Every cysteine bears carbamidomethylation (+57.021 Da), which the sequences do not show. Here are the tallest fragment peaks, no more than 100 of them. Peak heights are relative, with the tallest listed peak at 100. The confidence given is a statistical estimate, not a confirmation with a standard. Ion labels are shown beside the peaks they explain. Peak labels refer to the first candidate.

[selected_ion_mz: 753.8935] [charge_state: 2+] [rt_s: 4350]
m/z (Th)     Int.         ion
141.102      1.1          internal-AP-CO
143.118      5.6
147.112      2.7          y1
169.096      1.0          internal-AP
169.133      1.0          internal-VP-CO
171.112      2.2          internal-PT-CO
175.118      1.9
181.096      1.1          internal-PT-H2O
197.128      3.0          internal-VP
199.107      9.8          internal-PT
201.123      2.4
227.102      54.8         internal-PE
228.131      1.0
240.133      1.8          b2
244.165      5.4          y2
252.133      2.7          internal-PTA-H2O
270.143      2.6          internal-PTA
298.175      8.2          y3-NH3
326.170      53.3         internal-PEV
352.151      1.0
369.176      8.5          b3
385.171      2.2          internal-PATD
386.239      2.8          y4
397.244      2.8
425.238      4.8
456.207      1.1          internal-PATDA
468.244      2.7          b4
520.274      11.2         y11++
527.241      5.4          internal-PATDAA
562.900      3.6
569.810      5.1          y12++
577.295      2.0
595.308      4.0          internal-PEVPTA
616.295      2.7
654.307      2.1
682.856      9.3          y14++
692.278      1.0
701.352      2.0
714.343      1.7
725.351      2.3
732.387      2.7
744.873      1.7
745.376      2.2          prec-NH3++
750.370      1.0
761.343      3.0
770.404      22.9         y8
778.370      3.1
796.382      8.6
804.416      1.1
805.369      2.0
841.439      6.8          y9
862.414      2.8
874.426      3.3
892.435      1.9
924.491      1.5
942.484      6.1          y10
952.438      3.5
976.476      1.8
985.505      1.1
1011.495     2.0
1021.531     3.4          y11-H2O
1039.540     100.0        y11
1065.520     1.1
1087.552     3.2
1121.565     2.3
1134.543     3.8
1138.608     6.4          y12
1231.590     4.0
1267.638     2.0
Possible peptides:
1. (+43.01)-VPEVPTAPATDAAPK	almost certain, 99%
Modifications: carbamylation on the N-terminus | Monoisotopic mass: 1505.7726 Da | Precursor mass error: -0.1 ppm | Cleavages seen: 10 of 14 | From protein: Septin-9 (SEPTIN9, Q9UHD8) | Protein positions: 172-186 | Organism: Homo sapiens

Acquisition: In terms of species, the sample is from Homo sapiens. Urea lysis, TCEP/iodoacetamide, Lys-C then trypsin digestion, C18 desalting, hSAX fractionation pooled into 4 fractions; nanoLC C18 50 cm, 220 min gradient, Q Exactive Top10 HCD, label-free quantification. The sample: strain: NB4; material: cells; medium: RPMI-1640; method: label-free nanoLC-MS/MS, Q Exactive, Top10 HCD. enzyme=trypsin. Which fragmentation method? HCD.